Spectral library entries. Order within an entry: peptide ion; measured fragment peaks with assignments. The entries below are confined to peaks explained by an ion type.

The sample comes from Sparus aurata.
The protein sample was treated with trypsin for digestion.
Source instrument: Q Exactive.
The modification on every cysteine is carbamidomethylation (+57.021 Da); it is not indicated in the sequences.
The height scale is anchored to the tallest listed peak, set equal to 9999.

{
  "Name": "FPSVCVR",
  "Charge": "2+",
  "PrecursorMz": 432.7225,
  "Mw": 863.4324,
  "ions": [[70.066, 9999, "immonium P"], [72.081, 2175, "immonium V"], [120.080, 7963, "immonium F"], [157.096, 827, "PS-CO internal"], [175.118, 1483, "y1"], [185.091, 915, "PS internal"], [217.132, 1127, "a2"], [245.127, 604, "b2"], [359.187, 4658, "y6 2+"], [533.284, 1327, "y4"], [620.315, 4929, "y5"], [717.367, 1387, "y6"]]
}
Confidence: 95%

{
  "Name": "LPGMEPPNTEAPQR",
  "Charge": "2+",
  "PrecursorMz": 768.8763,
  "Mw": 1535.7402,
  "ions": [[155.081, 1664, "PG internal"], [175.118, 1393, "y1"], [183.148, 895, "a2"], [211.144, 829, "b2"], [226.118, 813, "PQ internal"], [227.102, 1307, "EP internal"], [268.164, 1072, "b3"], [286.121, 1130, "PGM internal"], [400.229, 748, "y3"], [415.162, 3691, "PGME internal"], [471.265, 1224, "y4"], [500.251, 978, "a5"], [505.254, 5947, "y9 2+"], [528.246, 1902, "b5"], [712.331, 2121, "y13 2+"], [912.450, 1666, "y8"], [1009.501, 9999, "y9"], [1138.543, 1459, "y10"], [1326.604, 1261, "y12"]]
}
Confidence: 99%

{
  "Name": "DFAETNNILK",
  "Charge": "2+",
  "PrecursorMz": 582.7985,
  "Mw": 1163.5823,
  "ions": [[84.045, 878, "immonium E-H2O"], [84.081, 1081, "immonium K-NH3"], [86.097, 3520, "immonium L/I"], [88.039, 395, "a1"], [102.055, 409, "immonium E"], [120.080, 3952, "immonium F"], [129.102, 1205, "y1-H2O"], [130.086, 770, "y1-NH3"], [147.112, 1452, "y1"], [173.091, 447, "AE-CO internal"], [201.086, 635, "AE internal"], [235.107, 9999, "a2"], [260.196, 673, "y2"], [263.101, 3298, "b2"], [330.139, 418, "TNN internal"], [334.138, 614, "b3"], [443.222, 338, "TNNI internal"], [601.363, 376, "y5"], [702.411, 1503, "y6"], [831.452, 1235, "y7"], [902.489, 2164, "y8"]]
}
Confidence: 99%

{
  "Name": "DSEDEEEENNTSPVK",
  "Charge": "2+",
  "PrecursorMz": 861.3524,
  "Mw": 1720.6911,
  "ions": [[129.101, 2820, "y1-H2O"], [130.085, 2622, "y1-NH3"], [147.112, 4018, "y1"], [175.070, 4323, "a2"], [185.054, 2915, "b2-H2O"], [199.070, 2198, "SE-H2O internal"], [203.065, 4326, "b2"], [217.081, 2499, "SE internal"], [227.065, 1759, "ED-H2O internal"], [245.076, 5947, "ED internal"], [314.096, 4758, "b3-H2O"], [332.107, 1883, "b3"], [343.232, 9999, "y3"], [374.118, 1694, "EDE internal"], [430.263, 5195, "y4"], [447.133, 1926, "b4"], [531.311, 1977, "y5"], [759.396, 3642, "y7"], [888.439, 5258, "y8"], [1017.478, 7485, "y9"], [1146.518, 7216, "y10"], [1275.573, 1794, "y11"], [1390.592, 4487, "y12"]]
}
Confidence: 99%

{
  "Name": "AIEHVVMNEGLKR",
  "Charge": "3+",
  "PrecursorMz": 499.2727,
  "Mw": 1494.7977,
  "ions": [[104.053, 4461, "immonium M"], [110.071, 6933, "immonium H"], [157.133, 9999, "a2"], [175.118, 4817, "y1"], [185.127, 2947, "b2"], [209.138, 2298, "HV-CO internal"], [237.133, 2340, "HV internal"], [237.162, 2114, "y4 2+"], [249.097, 3199, "EH-H2O internal"], [267.107, 4596, "EH internal"], [303.213, 1728, "y2"], [366.175, 2909, "EHV internal"], [394.883, 1768, "y10 3+"], [451.228, 2672, "b4"], [473.317, 6447, "y4"], [473.758, 1561, "y8 2+"], [523.292, 1614, "y9 2+"], [550.295, 4190, "b5"], [591.821, 2309, "y10 2+"], [602.359, 3008, "y5"], [649.363, 3679, "b6"], [716.404, 3884, "y6"], [847.440, 3461, "y7"], [946.509, 3809, "y8"], [1045.576, 1822, "y9"]]
}
Confidence: 99%